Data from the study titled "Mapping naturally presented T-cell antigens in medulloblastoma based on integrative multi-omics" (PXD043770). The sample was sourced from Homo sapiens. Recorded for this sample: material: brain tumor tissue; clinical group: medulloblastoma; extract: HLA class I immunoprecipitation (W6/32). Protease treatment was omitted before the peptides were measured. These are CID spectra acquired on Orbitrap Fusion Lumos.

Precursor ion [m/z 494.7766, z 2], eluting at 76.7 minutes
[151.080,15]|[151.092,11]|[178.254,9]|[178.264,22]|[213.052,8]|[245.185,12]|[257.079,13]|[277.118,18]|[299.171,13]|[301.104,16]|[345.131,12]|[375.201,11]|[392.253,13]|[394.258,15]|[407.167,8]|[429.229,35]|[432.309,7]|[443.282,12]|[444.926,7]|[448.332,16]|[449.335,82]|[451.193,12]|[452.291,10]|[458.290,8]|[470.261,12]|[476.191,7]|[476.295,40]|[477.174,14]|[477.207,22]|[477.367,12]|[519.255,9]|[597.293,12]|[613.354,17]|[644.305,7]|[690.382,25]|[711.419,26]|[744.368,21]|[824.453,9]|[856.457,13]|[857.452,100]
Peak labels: 245.185 = y2 +IL | 392.253 = y3 +F | 690.382 = y6 +PNS | 299.171 = b3 +AIN | 597.293 = b6 +PNS | 744.368 = b7 +F | 857.452 = b8 +I
Peptide call: AINPNSFIL
Match confidence: very likely, 85%
Competing matches: QIGPNSFLI (long shot, 15%)
More than one sequence is compatible with the scan.
Mass error: -0.3 ppm
Explained intensity: 27%
Source protein: 2'-5'-oligoadenylate synthase-like protein (OASL, Q15646)
Residues: 449-457
Taxon: Homo sapiens
Order not shown by the fragments: A1-N3, P4-S6